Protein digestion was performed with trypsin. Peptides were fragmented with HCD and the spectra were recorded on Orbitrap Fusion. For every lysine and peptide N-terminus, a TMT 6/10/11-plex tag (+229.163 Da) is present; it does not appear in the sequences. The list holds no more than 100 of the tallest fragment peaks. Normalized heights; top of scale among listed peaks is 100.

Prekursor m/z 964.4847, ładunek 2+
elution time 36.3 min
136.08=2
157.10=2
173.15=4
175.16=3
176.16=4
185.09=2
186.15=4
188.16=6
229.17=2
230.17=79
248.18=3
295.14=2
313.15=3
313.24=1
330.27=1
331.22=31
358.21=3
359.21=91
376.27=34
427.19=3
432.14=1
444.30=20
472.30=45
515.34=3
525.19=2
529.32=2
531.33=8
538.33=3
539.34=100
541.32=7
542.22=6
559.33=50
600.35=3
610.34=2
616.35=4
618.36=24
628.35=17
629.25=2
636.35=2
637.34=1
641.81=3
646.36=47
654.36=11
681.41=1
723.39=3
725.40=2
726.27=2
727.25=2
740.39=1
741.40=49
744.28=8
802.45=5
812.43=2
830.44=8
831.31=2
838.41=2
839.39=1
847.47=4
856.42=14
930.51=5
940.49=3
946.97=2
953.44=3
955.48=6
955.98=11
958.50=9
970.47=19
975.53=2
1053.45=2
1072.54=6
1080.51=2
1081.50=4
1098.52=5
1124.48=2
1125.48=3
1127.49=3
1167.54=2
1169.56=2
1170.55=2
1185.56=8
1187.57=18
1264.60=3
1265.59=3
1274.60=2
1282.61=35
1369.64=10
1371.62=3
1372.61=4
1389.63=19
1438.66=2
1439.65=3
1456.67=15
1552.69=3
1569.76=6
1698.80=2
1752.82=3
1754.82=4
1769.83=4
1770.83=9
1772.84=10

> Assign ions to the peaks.
| m/z | ion |
|---|---|
| 136.08 | imm. Y |
| 157.10 | int. SP-CO |
| 185.09 | int. SP |
| 230.17 | tag ion |
| 295.14 | int. PSQ-H2O |
| 313.15 | int. PSQ |
| 331.22 | a1 |
| 359.21 | b1 |
| 376.27 | y1 |
| 427.19 | int. PSQN |
| 432.14 | int. NDSD |
| 444.30 | a2 |
| 472.30 | b2 |
| 531.33 | a3 |
| 539.34 | y2 |
| 541.32 | b3-H2O |
| 542.22 | int. PSQND |
| 559.33 | b3 |
| 618.36 | a4 |
| 628.35 | b4-H2O |
| 629.25 | int. PSQNDS |
| 636.35 | y3-H2O |
| 637.34 | y3-NH3 |
| 641.81 | y9++ |
| 646.36 | b4 |
| 654.36 | y3 |
| 723.39 | y4-H2O |
| 725.40 | b5-H2O |
| 741.40 | y4 |
| 802.45 | a6 |
| 812.43 | b6-H2O |
| 830.44 | b6 |
| 838.41 | y5-H2O |
| 839.39 | y5-NH3 |
| 856.42 | y5 |
| 930.51 | a7 |
| 940.49 | b7-H2O |
| 953.44 | y6-NH3 |
| 955.48 | precursor-H2O++ |
| 955.98 | precursor-NH3++ |
| 958.50 | b7 |
| 970.47 | y6 |
| 1072.54 | b8 |
| 1080.51 | y7-H2O |
| 1081.50 | y7-NH3 |
| 1098.52 | y7 |
| 1167.54 | y8-H2O |
| 1169.56 | b9-H2O |
| 1170.55 | b9-NH3 |
| 1185.56 | y8 |
| 1187.57 | b9 |
| 1264.60 | y9-H2O |
| 1265.59 | y9-NH3 |
| 1274.60 | b10 |
| 1282.61 | y9 |
| 1369.64 | y10 |
| 1371.62 | b11-H2O |
| 1372.61 | b11-NH3 |
| 1389.63 | b11 |
| 1438.66 | y11-H2O |
| 1439.65 | y11-NH3 |
| 1456.67 | y11 |
| 1552.69 | b12 |
| 1569.76 | y12 |

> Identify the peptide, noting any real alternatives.
EISSPSQNDSDYK
P(correct): 0.99

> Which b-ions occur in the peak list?
b1, b2, b3, b4, b6, b7, b8, b9, b10, b11 and b12.